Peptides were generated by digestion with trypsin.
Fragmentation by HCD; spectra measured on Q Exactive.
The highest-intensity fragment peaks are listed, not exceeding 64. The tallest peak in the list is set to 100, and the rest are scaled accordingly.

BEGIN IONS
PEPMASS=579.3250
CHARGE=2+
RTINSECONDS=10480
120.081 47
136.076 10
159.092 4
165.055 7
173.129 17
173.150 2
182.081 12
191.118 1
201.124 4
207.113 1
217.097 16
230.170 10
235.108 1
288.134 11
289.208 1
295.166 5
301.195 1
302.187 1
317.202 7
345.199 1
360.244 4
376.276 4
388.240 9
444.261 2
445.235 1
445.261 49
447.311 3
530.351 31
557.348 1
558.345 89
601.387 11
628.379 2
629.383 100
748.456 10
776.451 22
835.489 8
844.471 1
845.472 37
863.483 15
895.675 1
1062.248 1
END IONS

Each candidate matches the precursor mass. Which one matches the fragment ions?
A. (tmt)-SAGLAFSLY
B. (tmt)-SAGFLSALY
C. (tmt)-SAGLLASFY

The answer is A, (tmt)-SAGLAFSLY.

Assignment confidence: confident
Explained peaks: {"120.081": "imm. F", "136.076": "imm. Y", "173.129": "internal-SL-CO", "182.081": "y1", "201.124": "internal-SL", "207.113": "internal-FS-CO", "217.097": "internal-FS-H2O", "230.170": "intact tag", "235.108": "internal-FS", "289.208": "a1", "295.166": "y2", "317.202": "b1", "360.244": "a2", "388.240": "b2", "445.261": "b3", "530.351": "a4", "558.345": "b4", "601.387": "a5", "629.383": "b5", "748.456": "a6", "776.451": "b6", "835.489": "a7", "845.472": "b7-H2O", "863.483": "b7"}